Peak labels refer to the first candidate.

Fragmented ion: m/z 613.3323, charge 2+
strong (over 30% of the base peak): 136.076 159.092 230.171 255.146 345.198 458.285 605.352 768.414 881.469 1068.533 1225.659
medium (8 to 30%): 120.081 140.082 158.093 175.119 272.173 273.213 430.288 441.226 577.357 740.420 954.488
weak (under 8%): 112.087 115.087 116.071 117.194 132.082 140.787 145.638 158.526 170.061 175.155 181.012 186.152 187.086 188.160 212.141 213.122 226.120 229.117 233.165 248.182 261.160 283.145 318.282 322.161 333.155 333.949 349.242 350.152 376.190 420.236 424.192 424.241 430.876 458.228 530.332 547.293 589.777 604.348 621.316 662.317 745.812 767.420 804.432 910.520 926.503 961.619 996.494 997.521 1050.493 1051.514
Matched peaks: 175.119 = y1 | 272.173 = y2 | 621.316 = y4 | 881.469 = y6 | 345.198 = b1 | 458.285 = b2 | 605.352 = b3 | 768.414 = b4 | 954.488 = b5 | 158.093 = y1-NH3 | 255.146 = y2-NH3 | 441.226 = y3-NH3 | 430.288 = a2 | 577.357 = a3 | 740.420 = a4 | 926.503 = a5 | 1225.659 = precursor | 233.165 = internal LF-CO | 261.160 = internal LF | 350.152 = internal YW | 112.087 = R-NH3 immonium | 120.081 = F immonium | 136.076 = Y immonium | 159.092 = W immonium | 230.171 = cleaved tag
Leading candidate: [+229.1629]-DLFYWPR (high, 98%)
PTMs: a TMT 6/10/11-plex tag on the N-terminus | Intensity explained: 75% | Protein's organism: Mus musculus | Order not shown by the fragments: none

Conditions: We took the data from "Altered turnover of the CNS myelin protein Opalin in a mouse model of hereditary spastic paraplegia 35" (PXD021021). The sample originates from Mus musculus. Recorded for this sample: material: brain myelin; mixed conditions: wild type and FA2H knockout at 6, 13 and 17 months. enzyme=trypsin. The measurements were made on LTQ Orbitrap Velos. Charge deconvolution was applied to those fragments whose charge was readable.